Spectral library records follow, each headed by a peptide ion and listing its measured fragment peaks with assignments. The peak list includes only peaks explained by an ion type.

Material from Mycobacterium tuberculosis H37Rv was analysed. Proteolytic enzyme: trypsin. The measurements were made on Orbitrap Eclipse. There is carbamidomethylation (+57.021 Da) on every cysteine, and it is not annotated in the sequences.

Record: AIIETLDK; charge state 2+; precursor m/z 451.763
(129.102,12) y1-H2O
(130.086,6) y1-NH3
(147.113,10) y1
(157.133,100) a2
(185.128,19) b2
(262.140,21) y2
(270.222,3) a3
(326.170,10) internal IET-H2O
(344.182,14) internal IET
(476.273,24) y4
(587.305,7) y5-H2O
Reliability: 0.98